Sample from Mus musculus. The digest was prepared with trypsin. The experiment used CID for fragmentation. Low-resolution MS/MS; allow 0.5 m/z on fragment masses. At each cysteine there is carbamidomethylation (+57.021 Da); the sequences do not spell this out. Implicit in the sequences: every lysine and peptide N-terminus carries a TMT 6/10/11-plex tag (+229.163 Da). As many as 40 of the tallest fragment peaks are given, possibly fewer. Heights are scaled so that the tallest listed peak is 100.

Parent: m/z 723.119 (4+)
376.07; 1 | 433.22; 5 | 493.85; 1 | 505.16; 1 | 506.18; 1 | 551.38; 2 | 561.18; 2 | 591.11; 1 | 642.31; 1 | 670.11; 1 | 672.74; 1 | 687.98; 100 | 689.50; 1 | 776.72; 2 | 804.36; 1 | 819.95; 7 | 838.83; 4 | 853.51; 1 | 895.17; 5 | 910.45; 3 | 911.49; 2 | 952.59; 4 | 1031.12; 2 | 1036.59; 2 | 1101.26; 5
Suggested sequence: EDAFYSWESSKDPAEQQGK (strong)
Monoisotopic mass: 2888.4437 Da | Backbone bonds with an ion: 3 of 18 | Protein match: Eukaryotic translation initiation factor 4 gamma 1 (Eif4g1, Q6NZJ6) | Location: 1557-1575 | Organism: Mus musculus
Matched peaks: [(433.22, "y2"), (895.17, "b11^2"), (952.59, "b12^2")]